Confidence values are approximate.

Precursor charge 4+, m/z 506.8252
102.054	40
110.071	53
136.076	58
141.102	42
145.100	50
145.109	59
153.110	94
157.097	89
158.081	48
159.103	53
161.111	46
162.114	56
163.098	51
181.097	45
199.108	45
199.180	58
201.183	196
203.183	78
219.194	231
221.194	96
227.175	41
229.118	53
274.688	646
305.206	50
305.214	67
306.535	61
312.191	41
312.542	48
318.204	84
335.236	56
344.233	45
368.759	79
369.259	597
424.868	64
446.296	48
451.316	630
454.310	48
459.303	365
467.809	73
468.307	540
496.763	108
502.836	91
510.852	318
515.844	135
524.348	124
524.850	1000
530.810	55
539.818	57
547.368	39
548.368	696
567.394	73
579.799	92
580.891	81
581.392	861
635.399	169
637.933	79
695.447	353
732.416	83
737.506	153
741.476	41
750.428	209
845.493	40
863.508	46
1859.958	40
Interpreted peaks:
- y1+ +K[iTRAQ8plex], 451.32
- y2+ +P, 548.37
- y2++, 274.69
- y3+ +S, 635.40
- y3++, 318.20
- y4+ +D, 750.43
- y5+ +I, 863.51
- b1+ +[iTRAQ8plex]-K[iTRAQ8plex], 737.51
- b1++, 369.26
- b3++ +PT, 468.31
- b4++ +I, 524.85
- b5++ +L, 581.39
- b6++ +I, 637.93
- b7++ +D, 695.45
- y4-H2O+, 732.42
- y5-H2O+, 845.49
- b3-H2O++, 459.30
- b4-H2O++, 515.84
- int(PT-H2O), 181.10
- int(PT), 199.11
- int(IL-CO), 199.18
- int(IL), 227.18
- int(ID), 229.12
- int(PTI), 312.19
- tag ion, 305.21
Putative IDs:
#1 [iTRAQ8plex]-K[iTRAQ8plex]PTILIDSPK[iTRAQ8plex], almost certain
Mods: an iTRAQ 8-plex tag on the N-terminus, an iTRAQ 8-plex tag on K1 and an iTRAQ 8-plex tag on K10 | Monoisotopic mass: 2023.2809 Da | Precursor error: -4.6 ppm | Intensity explained: 70% | Stretches of unproven order: P2-T3

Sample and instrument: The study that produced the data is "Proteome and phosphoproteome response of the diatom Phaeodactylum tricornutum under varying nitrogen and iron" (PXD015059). Taxon: Phaeodactylum tricornutum. Recorded for this sample: material: cells; fraction: fraction 3. The mass spectrometer was LTQ Orbitrap Velos.